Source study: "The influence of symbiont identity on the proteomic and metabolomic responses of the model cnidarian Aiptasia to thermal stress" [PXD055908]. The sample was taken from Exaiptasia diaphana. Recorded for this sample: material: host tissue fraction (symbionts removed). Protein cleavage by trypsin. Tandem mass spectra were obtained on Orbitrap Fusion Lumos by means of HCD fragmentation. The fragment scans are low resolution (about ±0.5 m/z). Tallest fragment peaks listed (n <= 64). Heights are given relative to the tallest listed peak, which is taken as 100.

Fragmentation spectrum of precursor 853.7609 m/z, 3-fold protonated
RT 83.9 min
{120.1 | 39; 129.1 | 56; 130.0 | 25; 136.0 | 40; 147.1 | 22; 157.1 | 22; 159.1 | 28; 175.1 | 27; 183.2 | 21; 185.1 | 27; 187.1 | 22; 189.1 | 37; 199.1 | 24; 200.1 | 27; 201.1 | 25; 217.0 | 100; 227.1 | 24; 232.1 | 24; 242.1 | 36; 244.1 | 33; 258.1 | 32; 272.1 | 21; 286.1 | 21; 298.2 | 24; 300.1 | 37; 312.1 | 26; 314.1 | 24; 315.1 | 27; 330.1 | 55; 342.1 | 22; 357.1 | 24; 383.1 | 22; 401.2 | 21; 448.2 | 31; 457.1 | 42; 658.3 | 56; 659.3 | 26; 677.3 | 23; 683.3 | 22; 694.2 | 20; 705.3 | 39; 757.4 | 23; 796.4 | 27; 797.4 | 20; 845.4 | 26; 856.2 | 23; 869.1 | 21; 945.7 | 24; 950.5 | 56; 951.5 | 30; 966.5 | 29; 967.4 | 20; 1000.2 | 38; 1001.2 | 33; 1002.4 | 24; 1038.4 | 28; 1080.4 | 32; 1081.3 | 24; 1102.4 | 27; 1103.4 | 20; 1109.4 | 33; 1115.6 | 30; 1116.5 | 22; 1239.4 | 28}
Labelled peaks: y_1 +K at 147.1 | y_4 +TAE at 448.2 | y_6 +PI at 658.3 | y_7 +V at 757.4 | y_10 +DDD at 1102.4 | y_11 +H at 1239.4 | y_12^2+ +L at 677.3 | y_16^2+ at 869.1 | y_17^2+ +Y at 950.5 | y_19^2+ +C[Carbamidomethyl]V at 1080.4 | y_20^2+ +A at 1115.6 | b_2 +SE at 217.0 | b_3 +L at 330.1 | b_4 +A at 401.2 | y_1-18 at 129.1 | y_2-18 at 258.1 | b_2-18 at 199.1 | b_3-18 at 312.1 | b_4-18 at 383.1 | a_2 at 189.1 | y_18^2+ or b_18^2+ at 1000.2 | imm. Y at 136.0 | y_6 13C at 659.3 | y_10 13C at 1103.4
ID: SELAC[Carbamidomethyl]VYSALILHDDDVPITAEK (confident)
Chemical formula: C112H179N27O39S; Precursor error: +1.3 ppm; Cleavages seen: 12 of 22; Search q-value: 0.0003; Observed mass: 2558.261 Da